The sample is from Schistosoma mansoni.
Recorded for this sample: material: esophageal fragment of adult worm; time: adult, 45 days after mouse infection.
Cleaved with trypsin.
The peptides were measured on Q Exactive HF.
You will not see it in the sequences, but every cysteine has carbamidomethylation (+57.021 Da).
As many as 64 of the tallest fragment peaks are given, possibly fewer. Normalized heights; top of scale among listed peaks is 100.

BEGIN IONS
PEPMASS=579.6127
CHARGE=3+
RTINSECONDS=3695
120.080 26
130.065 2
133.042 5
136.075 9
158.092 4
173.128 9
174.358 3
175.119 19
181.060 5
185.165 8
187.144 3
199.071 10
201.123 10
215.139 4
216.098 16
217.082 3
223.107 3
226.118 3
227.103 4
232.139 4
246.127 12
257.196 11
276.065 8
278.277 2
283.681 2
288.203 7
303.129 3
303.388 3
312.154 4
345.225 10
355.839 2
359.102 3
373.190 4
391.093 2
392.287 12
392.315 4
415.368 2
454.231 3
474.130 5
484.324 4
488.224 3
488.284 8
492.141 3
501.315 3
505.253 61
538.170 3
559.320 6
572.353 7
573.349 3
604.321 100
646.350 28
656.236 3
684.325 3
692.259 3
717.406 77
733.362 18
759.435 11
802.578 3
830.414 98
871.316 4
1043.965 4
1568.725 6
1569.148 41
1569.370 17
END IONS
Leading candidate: SQSIDCDTLLVCIGR, almost certain
Theoretical neutral mass: 1735.8233 Da | Cleavages seen: 8 of 14 | Measured neutral mass: 1735.816 Da
Fragment assignments: y1+ at 175.119; y2+ at 232.139; y3+ at 345.225; y4+ at 505.253; y5+ at 604.321; y6+ at 717.406; b2+ at 216.098; b3+ at 303.129; y1-NH3+ at 158.092; y4-NH3+ at 488.224; b2-NH3+ at 199.071; int SI-CO at 173.128; int TL-CO at 187.144; int SI at 201.123; int TL at 215.139; int DT at 217.082; int DC at 276.065; int LVC at 373.190; int DCD at 391.093; int DCDT at 492.141; imm(C(cam)) at 133.042